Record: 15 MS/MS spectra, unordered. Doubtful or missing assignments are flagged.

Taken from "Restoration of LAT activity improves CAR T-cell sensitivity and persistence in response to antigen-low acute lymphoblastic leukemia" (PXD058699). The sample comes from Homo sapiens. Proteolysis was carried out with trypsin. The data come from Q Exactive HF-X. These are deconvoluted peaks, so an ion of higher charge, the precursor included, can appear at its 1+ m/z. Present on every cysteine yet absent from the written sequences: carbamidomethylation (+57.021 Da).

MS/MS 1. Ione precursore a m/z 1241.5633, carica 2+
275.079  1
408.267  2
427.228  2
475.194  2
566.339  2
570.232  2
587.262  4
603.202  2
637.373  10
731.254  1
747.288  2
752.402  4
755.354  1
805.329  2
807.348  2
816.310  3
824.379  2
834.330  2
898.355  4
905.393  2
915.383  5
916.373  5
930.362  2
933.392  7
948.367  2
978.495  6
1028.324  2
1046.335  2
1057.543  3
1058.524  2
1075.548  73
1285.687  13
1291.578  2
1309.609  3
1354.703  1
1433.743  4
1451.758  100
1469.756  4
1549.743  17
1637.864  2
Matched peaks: y4 = 408.267; y6 = 566.339; y7 = 637.373; y8 = 752.402; y10 = 978.495; y11 = 1075.548; y13 = 1285.687; y15 = 1549.743; b4 = 427.228; b5 = 587.262; b6 = 747.288; b7 = 834.330; b8 = 933.392; y11-H2O = 1057.543; y11-NH3 = 1058.524; y14-H3PO4 = 1354.703; y15-H3PO4 = 1451.758; y17-H3PO4 = 1637.864; b5-NH3 = 570.232; b7-H2O = 816.310; b8-H2O = 915.383; b8-NH3 = 916.373; b12-H3PO4 = 1309.609; a8 = 905.393; int. NC = 275.079; int. PS[Phospho]PL = 475.194
Plausible peptides:
1) ALQNCCSVPS[Phospho]PLPPEDAGTGGLR[Label:13C(6)] [secure]

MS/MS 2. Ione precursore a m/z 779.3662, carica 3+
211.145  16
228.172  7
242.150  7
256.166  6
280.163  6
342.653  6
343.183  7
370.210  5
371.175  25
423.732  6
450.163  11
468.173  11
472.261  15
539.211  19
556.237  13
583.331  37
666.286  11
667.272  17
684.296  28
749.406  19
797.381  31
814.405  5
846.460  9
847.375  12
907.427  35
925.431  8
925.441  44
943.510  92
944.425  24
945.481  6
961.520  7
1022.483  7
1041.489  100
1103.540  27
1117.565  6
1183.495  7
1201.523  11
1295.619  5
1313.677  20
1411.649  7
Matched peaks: y5 = 583.331; y7 = 847.375; y8 = 944.425; y9 = 1041.489; y10 = 1201.523; y12 = 1411.649; b6 = 556.237; b7 = 684.296; b8 = 797.381; b9 = 925.441; b10 = 1022.483; b12 = 1295.619; y7-H3PO4 = 749.406; y8-H3PO4 = 846.460; y8-H3PO4(2+) = 423.732; y9-H3PO4 = 943.510; y9-H3PO4(2+) = 472.261; y10-H3PO4 = 1103.540; y10-H2O = 1183.495; y12-H3PO4 = 1313.677; b5-NH3 = 468.173; b6-NH3 = 539.211; b7-H2O = 666.286; b7-NH3 = 667.272; b9-H2O = 907.427; b11-H2O = 1117.565; int. PL = 211.145; int. QI = 242.150; int. QIQ = 370.210; int. PLC = 371.175
Plausible peptides:
1) QPDSGAQIQPLCPPPS[Phospho]PGTFR[Label:13C(6)] [secure]

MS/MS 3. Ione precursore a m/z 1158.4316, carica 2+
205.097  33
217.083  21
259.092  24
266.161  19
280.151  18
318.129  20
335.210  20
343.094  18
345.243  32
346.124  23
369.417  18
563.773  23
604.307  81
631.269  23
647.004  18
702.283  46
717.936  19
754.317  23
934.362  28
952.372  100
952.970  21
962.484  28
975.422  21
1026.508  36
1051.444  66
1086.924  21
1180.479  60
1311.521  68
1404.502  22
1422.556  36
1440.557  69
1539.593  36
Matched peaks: no ion series assigned
Plausible peptides: not identified

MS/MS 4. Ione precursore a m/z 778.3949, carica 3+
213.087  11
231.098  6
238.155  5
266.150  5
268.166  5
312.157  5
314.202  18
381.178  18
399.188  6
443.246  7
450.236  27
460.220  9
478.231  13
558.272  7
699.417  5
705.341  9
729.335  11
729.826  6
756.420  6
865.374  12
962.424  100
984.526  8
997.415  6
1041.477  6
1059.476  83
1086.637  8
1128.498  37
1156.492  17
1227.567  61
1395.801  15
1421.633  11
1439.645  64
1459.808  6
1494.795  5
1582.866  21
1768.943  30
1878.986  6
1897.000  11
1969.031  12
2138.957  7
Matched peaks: y9 = 1086.637; y13 = 1494.795; b3 = 268.166; y14-H3PO4(2+) = 756.420; y15-H3PO4 = 1582.866; y16-H3PO4 = 1768.943; y17-H3PO4 = 1897.000; y18-H3PO4(2+) = 984.526; b5-NH3 = 450.236
Plausible peptides:
1) GPIAQWADGAIS[Phospho]PNGHR[Label:13C(6)]PQLR[Label:13C(6)] [probable]

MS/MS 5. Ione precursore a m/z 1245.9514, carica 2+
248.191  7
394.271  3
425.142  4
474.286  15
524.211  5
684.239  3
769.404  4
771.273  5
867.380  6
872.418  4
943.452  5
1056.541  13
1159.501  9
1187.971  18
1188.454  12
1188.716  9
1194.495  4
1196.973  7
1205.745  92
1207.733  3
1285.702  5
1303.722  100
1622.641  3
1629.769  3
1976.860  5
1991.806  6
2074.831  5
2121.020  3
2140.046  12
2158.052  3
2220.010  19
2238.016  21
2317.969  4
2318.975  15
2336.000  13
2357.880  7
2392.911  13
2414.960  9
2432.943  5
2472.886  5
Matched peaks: y22(2+) = 1188.454; b4 = 425.142; b5 = 524.211; b6 = 684.239; b7 = 771.273; b12 = 1194.495; y16-H3PO4 = 1622.641; y22-H2O = 2357.880; prec-H3PO4(2+) = 1196.973
Plausible peptides:
1) DGDHVCSPTGPASS[Phospho]SGEDDDEDR[Label:13C(6)] [outside chance]
2) DGDHVCSPTGPAS[Phospho]SSGEDDDEDR[Label:13C(6)] [outside chance]
3) DGDHVCSPTGPASSS[Phospho]GEDDDEDR[Label:13C(6)] [outside chance]
Positional isomers that this scan does not fully resolve.

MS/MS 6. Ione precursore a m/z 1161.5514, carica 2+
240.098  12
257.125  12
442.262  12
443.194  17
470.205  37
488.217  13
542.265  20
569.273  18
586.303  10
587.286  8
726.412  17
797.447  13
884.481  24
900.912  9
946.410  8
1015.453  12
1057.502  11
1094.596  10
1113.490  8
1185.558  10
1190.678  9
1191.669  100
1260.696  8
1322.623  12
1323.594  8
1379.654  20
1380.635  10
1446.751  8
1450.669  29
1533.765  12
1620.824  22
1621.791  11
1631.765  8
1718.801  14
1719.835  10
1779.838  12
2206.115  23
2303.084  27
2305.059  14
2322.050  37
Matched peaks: y3 = 442.262; y6 = 726.412; y7 = 797.447; y8 = 884.481; y11 = 1191.669; y15 = 1631.765; y16 = 1718.801; b2 = 257.125; y12-H3PO4 = 1260.696; y14-H3PO4 = 1446.751; y16-H3PO4 = 1620.824; b2-NH3 = 240.098; b4-NH3 = 488.217; b5-H2O = 586.303; b5-NH3 = 587.286
Plausible peptides:
1) QQFTVSSGES[Phospho]PPLSAGNIYQK[Label:2H(4)] [secure]

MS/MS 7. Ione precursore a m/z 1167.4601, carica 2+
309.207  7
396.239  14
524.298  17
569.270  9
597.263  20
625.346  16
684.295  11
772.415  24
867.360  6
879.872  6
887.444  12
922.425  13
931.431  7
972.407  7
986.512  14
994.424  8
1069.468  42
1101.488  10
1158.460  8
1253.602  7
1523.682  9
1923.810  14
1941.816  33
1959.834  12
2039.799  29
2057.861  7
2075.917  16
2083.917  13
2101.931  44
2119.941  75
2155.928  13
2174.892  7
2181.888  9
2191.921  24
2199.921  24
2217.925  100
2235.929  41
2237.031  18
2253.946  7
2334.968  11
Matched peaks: y3 = 309.207; y4 = 396.239; y6 = 524.298; y7 = 625.346; y8 = 772.415; y9 = 887.444; y10 = 986.512; b6 = 597.263; b7 = 684.295; b9-H3PO4 = 867.360; a6 = 569.270; prec-H2O(2+) = 1158.460
Plausible peptides:
1) TEGTAHSS[Phospho]NTS[Phospho]DVDFTGASSAK[Label:2H(4)] [uncertain]
2) TEGTAHSS[Phospho]NT[Phospho]SDVDFTGASSAK[Label:2H(4)] [outside chance]
3) TEGTAHSSNT[Phospho]S[Phospho]DVDFTGASSAK[Label:2H(4)] [outside chance]
Positional isomers that this scan does not fully resolve.

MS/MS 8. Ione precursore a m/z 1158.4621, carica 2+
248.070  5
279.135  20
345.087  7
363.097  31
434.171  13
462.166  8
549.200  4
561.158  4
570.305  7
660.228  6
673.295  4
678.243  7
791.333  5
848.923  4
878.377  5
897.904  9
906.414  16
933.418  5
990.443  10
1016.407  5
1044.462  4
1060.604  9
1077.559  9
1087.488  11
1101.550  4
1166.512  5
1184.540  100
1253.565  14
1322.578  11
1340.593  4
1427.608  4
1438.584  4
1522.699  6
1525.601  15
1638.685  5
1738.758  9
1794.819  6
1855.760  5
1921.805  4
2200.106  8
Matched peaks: y2 = 279.135; y5 = 673.295; y7 = 933.418; y8 = 990.443; y9 = 1087.488; y10 = 1184.540; y12 = 1438.584; y13 = 1525.601; y14 = 1638.685; b2 = 248.070; b3 = 363.097; b4 = 462.166; b5 = 549.200; b6 = 678.243; b7 = 791.333; y11-H3PO4 = 1253.565; y12-H3PO4 = 1340.593; b3-H2O = 345.087; b6-H2O = 660.228; a4 = 434.171
Plausible peptides:
1) CSDVSELSSS[Phospho]PPGPYHQEPY [probable]

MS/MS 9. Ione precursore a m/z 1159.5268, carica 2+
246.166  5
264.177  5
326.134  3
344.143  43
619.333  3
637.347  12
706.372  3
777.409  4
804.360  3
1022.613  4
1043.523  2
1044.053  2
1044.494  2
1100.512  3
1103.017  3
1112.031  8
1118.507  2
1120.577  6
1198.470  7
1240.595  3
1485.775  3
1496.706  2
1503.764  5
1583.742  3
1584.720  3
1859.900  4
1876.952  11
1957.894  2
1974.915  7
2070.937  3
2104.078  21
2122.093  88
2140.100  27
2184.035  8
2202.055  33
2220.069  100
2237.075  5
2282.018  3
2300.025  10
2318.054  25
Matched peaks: y6 = 637.347; y18 = 1974.915; b2 = 344.143; b10 = 1198.470; y6-H2O = 619.333; y7-H3PO4 = 706.372; y8-H3PO4 = 777.409; y10-H3PO4 = 1022.613; y18-NH3 = 1957.894; b2-H3PO4 = 246.166; b2-H2O = 326.134; b13-H2O = 1496.706; b14-H3PO4 = 1583.742; prec = 2318.054
Plausible peptides:
1) R[Label:13C(6)]T[Phospho]PPNCAAEDIK[Label:2H(4)]AS[Phospho]PSSTNK[Label:2H(4)] [favoured]
2) R[Label:13C(6)]T[Phospho]PPNCAAEDIK[Label:2H(4)]ASPSS[Phospho]TNK[Label:2H(4)] [outside chance]
3) R[Label:13C(6)]T[Phospho]PPNCAAEDIK[Label:2H(4)]ASPS[Phospho]STNK[Label:2H(4)] [outside chance]
Positional isomers that this scan does not fully resolve.

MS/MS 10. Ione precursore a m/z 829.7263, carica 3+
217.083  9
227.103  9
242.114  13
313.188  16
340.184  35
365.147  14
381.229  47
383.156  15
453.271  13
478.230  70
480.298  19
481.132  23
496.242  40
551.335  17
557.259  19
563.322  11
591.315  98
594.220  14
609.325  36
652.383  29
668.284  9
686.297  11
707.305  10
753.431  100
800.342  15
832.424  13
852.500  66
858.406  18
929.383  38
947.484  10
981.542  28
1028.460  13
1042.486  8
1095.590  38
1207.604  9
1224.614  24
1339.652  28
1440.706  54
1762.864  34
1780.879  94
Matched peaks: y3 = 381.229; y4 = 480.298; y5 = 551.335; y6 = 652.383; y7 = 753.431; y8 = 852.500; y9 = 981.542; y10 = 1095.590; y12 = 1339.652; y13 = 1440.706; y17 = 1780.879; y18(2+) = 947.484; b4 = 481.132; b5 = 594.220; b6 = 707.305; y11-NH3 = 1207.604; y17-H2O = 1762.864; b4-H3PO4 = 383.156; b5-H3PO4 = 496.242; b6-H3PO4 = 609.325; int. TD = 217.083; int. PE = 227.103; int. PSG = 242.114; int. PELL = 453.271; int. PSGVTD = 557.259
Plausible peptides:
1) SS[Phospho]PELLPSGVTDENEVTTAVTEK[Label:2H(4)] [probable]
2) S[Phospho]SPELLPSGVTDENEVTTAVTEK[Label:2H(4)] [outside chance]
Positional isomers that this scan does not fully resolve.

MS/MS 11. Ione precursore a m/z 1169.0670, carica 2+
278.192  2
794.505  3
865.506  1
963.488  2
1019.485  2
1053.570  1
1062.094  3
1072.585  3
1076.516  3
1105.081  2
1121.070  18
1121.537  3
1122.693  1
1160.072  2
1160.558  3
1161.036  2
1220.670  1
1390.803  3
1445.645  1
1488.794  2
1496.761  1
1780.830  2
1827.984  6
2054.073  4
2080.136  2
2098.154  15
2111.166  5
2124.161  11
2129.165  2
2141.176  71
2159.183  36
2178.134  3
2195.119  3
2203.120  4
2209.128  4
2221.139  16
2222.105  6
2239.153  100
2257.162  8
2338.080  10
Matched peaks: y2 = 278.192; y7 = 794.505; y10 = 1220.670; y17(2+) = 963.488; y19(2+) = 1076.516; y10-H3PO4 = 1122.693; y17-H3PO4 = 1827.984; y19-H3PO4 = 2054.073; b11-H3PO4 = 1019.485; b14-H3PO4 = 1445.645; prec-H2O(2+) = 1160.072; prec-NH3(2+) = 1160.558
Plausible peptides:
1) GQPEGPLPSSS[Phospho]PR[Label:13C(6)]S[Phospho]PSGLR[Label:13C(6)]PR[Label:13C(6)] [favoured]
2) GQPEGPLPS[Phospho]SSPR[Label:13C(6)]S[Phospho]PSGLR[Label:13C(6)]PR[Label:13C(6)] [outside chance]
3) GQPEGPLPSS[Phospho]SPR[Label:13C(6)]S[Phospho]PSGLR[Label:13C(6)]PR[Label:13C(6)] [outside chance]
Positional isomers that this scan does not fully resolve.

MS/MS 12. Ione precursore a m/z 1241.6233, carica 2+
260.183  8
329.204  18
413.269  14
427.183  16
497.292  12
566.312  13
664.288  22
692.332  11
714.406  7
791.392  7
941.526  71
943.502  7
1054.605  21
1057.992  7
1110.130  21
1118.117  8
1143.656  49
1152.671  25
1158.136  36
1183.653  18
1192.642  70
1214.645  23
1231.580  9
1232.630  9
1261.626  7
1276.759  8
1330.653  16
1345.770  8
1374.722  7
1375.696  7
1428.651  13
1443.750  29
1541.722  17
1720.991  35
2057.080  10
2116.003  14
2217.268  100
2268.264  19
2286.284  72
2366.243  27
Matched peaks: y3 = 413.269; y9 = 941.526; y10 = 1054.605; y17 = 1720.991; y22(2+) = 1158.136; b3 = 427.183; b13 = 1428.651; b14 = 1541.722; y22-H3PO4 = 2217.268; b3-H3PO4 = 329.204; b5-H3PO4 = 497.292; b6-H3PO4 = 664.288; b12-H3PO4 = 1231.580; b13-H3PO4 = 1330.653; b14-H3PO4 = 1443.750; prec-H3PO4(2+) = 1192.642; prec-H2O(2+) = 1232.630; int. PR[Label:13C(6)] = 260.183
Plausible peptides:
1) S[Phospho]PR[Label:13C(6)]PAS[Phospho]PASNVVVLPSGSTVYVK[Label:2H(4)] [probable]

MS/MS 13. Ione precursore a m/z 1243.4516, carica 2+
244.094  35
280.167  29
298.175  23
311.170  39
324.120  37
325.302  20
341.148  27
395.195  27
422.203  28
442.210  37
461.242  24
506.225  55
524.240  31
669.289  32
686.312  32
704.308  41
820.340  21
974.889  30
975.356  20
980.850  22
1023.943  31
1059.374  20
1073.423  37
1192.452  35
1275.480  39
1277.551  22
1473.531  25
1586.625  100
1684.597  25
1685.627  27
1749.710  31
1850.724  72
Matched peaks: y2 = 311.170; y3 = 442.210; y5 = 704.308; y9 = 1192.452; b2 = 244.094; b3 = 341.148; y10-H3PO4 = 1275.480; b3-NH3 = 324.120; b4-H2O = 422.203; b5-NH3 = 524.240; b6-H2O = 686.312; int. PVTY = 461.242
Plausible peptides:
1) QDPVTYIS[Phospho]ET[Phospho]DEEDDFMCK[Label:2H(4)] [probable]

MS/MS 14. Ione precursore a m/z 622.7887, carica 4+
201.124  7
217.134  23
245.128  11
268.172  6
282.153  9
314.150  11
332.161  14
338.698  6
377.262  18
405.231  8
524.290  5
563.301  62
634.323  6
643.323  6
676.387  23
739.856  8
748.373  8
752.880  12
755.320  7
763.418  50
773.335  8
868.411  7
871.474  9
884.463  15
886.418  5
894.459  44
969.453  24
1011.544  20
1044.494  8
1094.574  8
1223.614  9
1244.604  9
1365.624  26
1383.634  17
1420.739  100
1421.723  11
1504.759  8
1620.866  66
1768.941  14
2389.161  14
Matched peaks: y2 = 268.172; y3 = 405.231; y5 = 563.301; y5(2+) = 282.153; y6 = 676.387; y6(2+) = 338.698; y7 = 763.418; y8 = 894.459; y10 = 1094.574; y11 = 1223.614; y13 = 1421.723; b7 = 773.335; b8 = 886.418; y4-NH3(2+) = 245.128; y14-H3PO4 = 1504.759; y14-H3PO4(2+) = 752.880; b7-H2O = 755.320; b8-H2O = 868.411; b9-H3PO4 = 969.453; b13-H3PO4 = 1383.634; int. SL = 201.124
Plausible peptides:
1) GELR[Label:13C(6)]S[Phospho]GSLT[Phospho]PTESIMSLGTHSR[Label:13C(6)] [probable]
2) GELR[Label:13C(6)]SGS[Phospho]LT[Phospho]PTESIMSLGTHSR[Label:13C(6)] [outside chance]
Positional isomers that this scan does not fully resolve.

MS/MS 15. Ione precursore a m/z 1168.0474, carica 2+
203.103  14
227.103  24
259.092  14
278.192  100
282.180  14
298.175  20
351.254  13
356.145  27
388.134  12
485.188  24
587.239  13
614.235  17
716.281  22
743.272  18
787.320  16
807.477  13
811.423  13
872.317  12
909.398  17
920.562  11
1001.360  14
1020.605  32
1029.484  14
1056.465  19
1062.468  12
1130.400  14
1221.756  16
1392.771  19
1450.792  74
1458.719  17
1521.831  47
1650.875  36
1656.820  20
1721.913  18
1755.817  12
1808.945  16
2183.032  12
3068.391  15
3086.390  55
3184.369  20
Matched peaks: y3 = 351.254; y7 = 807.477; y8 = 920.562; y14 = 1450.792; y15 = 1521.831; y16 = 1650.875; y17 = 1721.913; y18 = 1808.945; b7-H3PO4 = 587.239; b8-H3PO4 = 716.281; b9-H3PO4 = 787.320
Plausible peptides:
1) S[Phospho]ASSNSAEAGGDTVTLDDILSLK[Label:2H(4)] [favoured]
2) SAS[Phospho]SNSAEAGGDTVTLDDILSLK[Label:2H(4)] [outside chance]
3) SASS[Phospho]NSAEAGGDTVTLDDILSLK[Label:2H(4)] [outside chance]
Positional isomers that this scan does not fully resolve.